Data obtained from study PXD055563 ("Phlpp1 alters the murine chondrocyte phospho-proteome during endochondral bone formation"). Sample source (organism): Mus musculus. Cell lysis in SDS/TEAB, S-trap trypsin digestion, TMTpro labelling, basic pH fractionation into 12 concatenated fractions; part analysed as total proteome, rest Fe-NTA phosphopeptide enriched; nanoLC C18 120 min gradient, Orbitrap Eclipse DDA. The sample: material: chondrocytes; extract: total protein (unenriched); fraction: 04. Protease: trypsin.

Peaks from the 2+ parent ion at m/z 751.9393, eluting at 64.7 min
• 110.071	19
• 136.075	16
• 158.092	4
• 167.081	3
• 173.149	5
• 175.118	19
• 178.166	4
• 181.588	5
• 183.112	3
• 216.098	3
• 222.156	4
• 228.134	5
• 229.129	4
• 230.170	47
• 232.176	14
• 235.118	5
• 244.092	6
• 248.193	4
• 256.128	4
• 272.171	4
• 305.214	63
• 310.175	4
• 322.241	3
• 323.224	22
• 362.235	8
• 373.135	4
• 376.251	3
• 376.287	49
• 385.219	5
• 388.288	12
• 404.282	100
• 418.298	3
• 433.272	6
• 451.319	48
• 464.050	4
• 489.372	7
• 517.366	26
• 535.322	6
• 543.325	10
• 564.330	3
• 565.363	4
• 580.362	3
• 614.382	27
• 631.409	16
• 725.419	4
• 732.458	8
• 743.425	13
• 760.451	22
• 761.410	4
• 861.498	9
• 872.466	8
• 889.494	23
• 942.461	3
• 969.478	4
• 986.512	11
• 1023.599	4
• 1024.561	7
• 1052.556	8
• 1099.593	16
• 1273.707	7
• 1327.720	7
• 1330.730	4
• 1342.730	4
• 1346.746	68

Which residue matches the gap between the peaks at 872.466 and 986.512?
The gap equals 114.046 and corresponds to asparagine (N), which has a residue mass of 114.043.

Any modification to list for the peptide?
Yep: a TMTpro tag on the N-terminus and a TMTpro tag on K7.

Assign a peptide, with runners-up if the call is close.
#1 (+304.21)-VINEEYK(+304.21) (0.99)

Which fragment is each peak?
136.08 immonium Y
216.10 int NE-CO
228.13 int IN
244.09 int NE
305.21 cleaved tag
373.14 int NEE
376.29 a1
404.28 b1
451.32 y1
489.37 a2
517.37 b2
614.38 y2
631.41 b3
725.42 y3-H2O
732.46 a4
743.43 y3
760.45 b4
861.50 a5
872.47 y4
889.49 b5
969.48 y5-NH3
986.51 y5
1024.56 a6
1052.56 b6
1099.59 y6

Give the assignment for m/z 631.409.
The m/z 631.409 peak is b3, meaning the first 3 residues (VIN), charge 1+.

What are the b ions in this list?
b1, b2, b3, b4, b5 and b6.

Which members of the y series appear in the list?
y1, y2, y3, y4, y5 and y6.